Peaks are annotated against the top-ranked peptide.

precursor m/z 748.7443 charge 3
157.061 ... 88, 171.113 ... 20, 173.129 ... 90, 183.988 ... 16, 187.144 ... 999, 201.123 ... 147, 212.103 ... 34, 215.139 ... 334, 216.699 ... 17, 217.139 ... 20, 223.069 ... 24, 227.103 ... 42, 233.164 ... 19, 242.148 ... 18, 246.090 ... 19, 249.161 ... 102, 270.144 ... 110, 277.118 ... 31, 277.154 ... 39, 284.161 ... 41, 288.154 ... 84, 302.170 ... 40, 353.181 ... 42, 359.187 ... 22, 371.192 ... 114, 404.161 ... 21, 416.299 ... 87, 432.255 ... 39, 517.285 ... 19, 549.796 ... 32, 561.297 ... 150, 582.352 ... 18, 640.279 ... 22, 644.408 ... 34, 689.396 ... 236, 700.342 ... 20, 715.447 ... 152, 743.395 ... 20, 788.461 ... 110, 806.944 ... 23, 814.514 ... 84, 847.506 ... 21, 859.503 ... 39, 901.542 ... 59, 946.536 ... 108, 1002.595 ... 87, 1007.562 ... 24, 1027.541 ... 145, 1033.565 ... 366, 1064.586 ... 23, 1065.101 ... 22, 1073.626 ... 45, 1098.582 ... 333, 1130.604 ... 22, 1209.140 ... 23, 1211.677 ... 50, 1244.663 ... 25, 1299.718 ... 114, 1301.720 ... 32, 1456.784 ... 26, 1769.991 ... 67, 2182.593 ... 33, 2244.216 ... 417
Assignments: y4 = 432.255, y5 = 561.297, y6 = 689.396, y7 = 788.461, y8 = 859.503, y9 = 946.536, y10 = 1033.565, y10(2+) = 517.285, b2 = 201.123, b9 = 1027.541, b10 = 1098.582, b10(2+) = 549.796, b11 = 1211.677, b14 = 1456.784, y20-NH3(2+) = 1064.586, a2 = 173.129, p = 2244.216, ISS-H2O internal = 270.144, ISS internal = 288.154
Ranked matches:
#1 VTVVRDELDAISSAVKESLGR, probability 99%
Chemical formula: C95H166N28O34; Monoisotopic mass: 2243.2121 Da; Mass error: -0.5 ppm; Bonds covered: 10 of 20; Protein match: Putative molybdopterin binding protein (NVIE_021140, A0A060HSC6); Location: 40-60; Organism: Nitrososphaera viennensis; Neutral mass: 2243.211 Da; Order not fixed by the main ion series: V1-T2, V3-D9, S18-R21

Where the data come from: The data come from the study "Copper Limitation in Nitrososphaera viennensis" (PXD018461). Source organism: Nitrososphaera viennensis EN76. Sample details: strain: EN76; material: cells; treatment: copper limitation (TETA chelator); time: 13 days; extract: TRIzol protein extract. Enzyme: trypsin. Run on Q Exactive Plus. Fragments with a clear isotope pattern were recalculated as singly charged ions.